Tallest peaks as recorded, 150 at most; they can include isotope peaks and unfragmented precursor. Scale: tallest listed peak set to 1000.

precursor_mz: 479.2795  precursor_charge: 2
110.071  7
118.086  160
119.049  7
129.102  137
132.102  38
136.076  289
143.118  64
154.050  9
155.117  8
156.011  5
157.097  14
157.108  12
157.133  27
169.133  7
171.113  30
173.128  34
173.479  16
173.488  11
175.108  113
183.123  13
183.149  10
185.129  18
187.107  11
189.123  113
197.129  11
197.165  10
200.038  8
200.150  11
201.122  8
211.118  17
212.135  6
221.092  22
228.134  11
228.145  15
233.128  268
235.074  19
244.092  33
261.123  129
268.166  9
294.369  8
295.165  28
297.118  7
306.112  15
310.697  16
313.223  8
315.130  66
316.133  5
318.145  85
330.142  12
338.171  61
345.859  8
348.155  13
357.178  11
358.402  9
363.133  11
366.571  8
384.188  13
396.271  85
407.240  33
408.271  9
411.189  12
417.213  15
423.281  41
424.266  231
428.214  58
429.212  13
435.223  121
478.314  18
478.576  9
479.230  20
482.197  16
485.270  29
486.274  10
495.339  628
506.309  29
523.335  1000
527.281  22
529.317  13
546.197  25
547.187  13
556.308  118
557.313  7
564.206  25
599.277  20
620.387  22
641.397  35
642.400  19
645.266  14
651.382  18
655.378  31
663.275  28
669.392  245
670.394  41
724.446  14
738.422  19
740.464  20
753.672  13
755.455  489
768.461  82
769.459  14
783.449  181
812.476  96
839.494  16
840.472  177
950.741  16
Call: RAPVVPYGV
Posterior probability: 99%
Could also be: none found
Modifications: none | Calculated mass: 956.5444 Da | Precursor mass error: +0.1 ppm | Cleavages seen: 6 of 8
Peak identities: y1 = 118.086, imm Y = 136.076, y2-H2O = 157.097, internal PV-CO = 169.133, y2 = 175.108, internal PV = 197.129, a2 = 200.150, b2-NH3 = 211.118, internal YG = 221.092, b2 = 228.145, internal PY-CO = 233.128, internal PY = 261.123, internal APV = 268.166, b6++ = 310.697, internal PYG = 318.145, y3 = 338.171, a4 = 396.271, b4-NH3 = 407.240, y4-H2O = 417.213, b4 = 424.266, y4 = 435.223, a5 = 495.339, b5-NH3 = 506.309, b5 = 523.335, internal PVVPY = 556.308, internal PVVPY M+1 = 557.313, b6 = 620.387, a7 = 755.455, b7 = 783.449, a8 = 812.476, b8 = 840.472

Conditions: Material from Homo sapiens was analysed. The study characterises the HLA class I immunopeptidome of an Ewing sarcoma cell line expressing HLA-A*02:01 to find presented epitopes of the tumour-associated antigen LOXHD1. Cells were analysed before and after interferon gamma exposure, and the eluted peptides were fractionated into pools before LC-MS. No protease step here; the peptides were measured undigested. Note that the instrument was Orbitrap Fusion.